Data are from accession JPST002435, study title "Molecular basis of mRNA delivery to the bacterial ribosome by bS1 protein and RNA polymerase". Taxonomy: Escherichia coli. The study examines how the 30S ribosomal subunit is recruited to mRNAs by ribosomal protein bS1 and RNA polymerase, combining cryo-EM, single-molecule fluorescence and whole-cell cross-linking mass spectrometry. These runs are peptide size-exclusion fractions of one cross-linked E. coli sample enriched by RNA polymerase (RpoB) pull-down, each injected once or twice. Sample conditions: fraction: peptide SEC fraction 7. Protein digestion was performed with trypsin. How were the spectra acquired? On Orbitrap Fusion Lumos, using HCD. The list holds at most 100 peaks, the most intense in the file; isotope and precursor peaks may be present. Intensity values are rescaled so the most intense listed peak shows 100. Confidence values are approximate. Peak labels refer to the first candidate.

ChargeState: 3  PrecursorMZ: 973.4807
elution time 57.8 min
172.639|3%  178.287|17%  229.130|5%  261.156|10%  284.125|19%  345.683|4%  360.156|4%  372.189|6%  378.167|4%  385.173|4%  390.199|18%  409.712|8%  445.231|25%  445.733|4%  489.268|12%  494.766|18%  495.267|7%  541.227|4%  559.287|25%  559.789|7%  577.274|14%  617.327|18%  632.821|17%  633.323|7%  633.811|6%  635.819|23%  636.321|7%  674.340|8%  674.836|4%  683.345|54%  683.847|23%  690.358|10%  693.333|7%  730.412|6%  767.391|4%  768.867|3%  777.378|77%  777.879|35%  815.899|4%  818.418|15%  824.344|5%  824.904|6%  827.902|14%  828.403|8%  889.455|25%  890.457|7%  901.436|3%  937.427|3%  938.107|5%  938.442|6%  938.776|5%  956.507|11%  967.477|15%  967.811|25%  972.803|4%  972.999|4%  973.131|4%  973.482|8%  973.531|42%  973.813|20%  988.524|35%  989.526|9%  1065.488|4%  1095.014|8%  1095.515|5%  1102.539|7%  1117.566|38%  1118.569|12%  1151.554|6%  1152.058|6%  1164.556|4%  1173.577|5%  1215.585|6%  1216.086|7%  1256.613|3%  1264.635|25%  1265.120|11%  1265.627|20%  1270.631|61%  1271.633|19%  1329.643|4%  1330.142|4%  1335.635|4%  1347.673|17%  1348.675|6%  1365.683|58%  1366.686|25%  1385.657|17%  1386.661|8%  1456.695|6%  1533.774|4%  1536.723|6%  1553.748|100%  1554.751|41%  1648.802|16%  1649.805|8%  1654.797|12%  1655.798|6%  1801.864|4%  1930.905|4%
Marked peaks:
  261.156 y2
  284.125 GPE internal
  345.683 b7(2+)
  360.156 EFT-H2O internal
  372.189 y3-H2O
  378.167 EFT internal
  385.173 TPAD internal
  390.199 y3
  409.712 b8(2+)
  445.231 b9(2+)
  445.733 b9(2+) isotope
  489.268 y4
  494.766 b10(2+)
  495.267 b10(2+) isotope
  541.227 PAENE internal
  559.287 b11(2+)
  559.789 b11(2+) isotope
  577.274 b6
  617.327 y5
  632.821 b12(2+)
  633.323 b12(2+) isotope
  635.819 y11(2+)
  636.321 y11(2+) isotope
  674.340 b13-H2O(2+)
  674.836 b13-H2O(2+) isotope
  683.345 b13(2+)
  683.847 b13(2+) isotope
  690.358 b7
  693.333 y12(2+)
  730.412 y6
  767.391 b15(2+)
  768.867 y14-NH3(2+)
  777.378 y14(2+)
  777.879 y14(2+) isotope
  815.899 b16-H2O(2+)
  818.418 b8
  824.904 b16(2+)
  827.902 y15(2+)
  828.403 y15(2+) isotope
  889.455 b9
  890.457 b9 isotope
  901.436 y16(2+)
  967.477 precursor-H2O(3+)
  967.811 precursor-H2O(3+) isotope
  973.482 precursor(3+)
  973.813 precursor(3+) isotope
  988.524 b10
  989.526 b10 isotope
  1095.014 b21(2+)
  1095.515 b21(2+) isotope
  1102.539 y9
  1117.566 b11
  1118.569 b11 isotope
  1151.554 b22(2+)
  1152.058 b22(2+) isotope
  1173.577 y10
  1215.585 b23(2+)
  1216.086 b23(2+) isotope
  1256.613 b24-NH3(2+)
  1264.635 b12
  1265.120 b24(2+)
  1265.627 b24(2+) isotope
  1270.631 y11
  1271.633 y11 isotope
  1329.643 b25(2+)
  1330.142 b25(2+) isotope
  1347.673 b13-H2O
  1348.675 b13-H2O isotope
  1365.683 b13
  1366.686 b13 isotope
  1385.657 y12
  1386.661 y12 isotope
  1456.695 y13
  1533.774 b15
  1536.723 y14-NH3
  1553.748 y14
  1554.751 y14 isotope
  1648.802 b16
  1649.805 b16 isotope
  1654.797 y15
  1655.798 y15 isotope
  1801.864 y16
  1930.905 y17
Leading candidate: HGGPEVLQAVEFTPADPAENEIQVENK [secure, 99%]
Mods: none
Formula: C127H196N34O45
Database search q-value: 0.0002
Species: Escherichia coli